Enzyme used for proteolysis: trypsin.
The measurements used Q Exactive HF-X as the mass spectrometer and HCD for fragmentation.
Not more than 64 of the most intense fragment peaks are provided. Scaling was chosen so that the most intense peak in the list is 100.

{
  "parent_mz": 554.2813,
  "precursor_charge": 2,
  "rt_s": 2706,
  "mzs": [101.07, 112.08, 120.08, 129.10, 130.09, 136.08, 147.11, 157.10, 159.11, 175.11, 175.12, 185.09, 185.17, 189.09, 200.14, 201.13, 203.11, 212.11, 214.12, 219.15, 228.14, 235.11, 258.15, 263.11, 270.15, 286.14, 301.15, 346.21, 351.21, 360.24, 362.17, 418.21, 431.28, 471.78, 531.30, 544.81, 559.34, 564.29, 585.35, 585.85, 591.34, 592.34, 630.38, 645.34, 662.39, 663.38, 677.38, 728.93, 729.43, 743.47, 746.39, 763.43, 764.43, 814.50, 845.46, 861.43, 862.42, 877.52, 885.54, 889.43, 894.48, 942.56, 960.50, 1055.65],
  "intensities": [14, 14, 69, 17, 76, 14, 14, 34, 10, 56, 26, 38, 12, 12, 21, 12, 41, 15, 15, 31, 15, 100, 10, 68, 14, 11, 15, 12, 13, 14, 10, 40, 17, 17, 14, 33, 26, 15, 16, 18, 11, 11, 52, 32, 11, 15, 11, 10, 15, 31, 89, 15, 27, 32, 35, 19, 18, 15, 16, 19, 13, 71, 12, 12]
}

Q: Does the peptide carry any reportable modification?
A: No, none to report.

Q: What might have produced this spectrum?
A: DFVTNLGADR - 99%

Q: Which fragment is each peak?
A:
235.11	a2
746.39	y7
120.08	imm F
263.11	b2
418.21	y4
845.46	y8
645.34	y6
175.12	y1
531.30	y5
362.17	b3

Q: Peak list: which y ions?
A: y1, y4, y5, y6, y7 and y8.

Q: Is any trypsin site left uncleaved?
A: It has none.

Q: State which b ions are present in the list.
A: b2 and b3.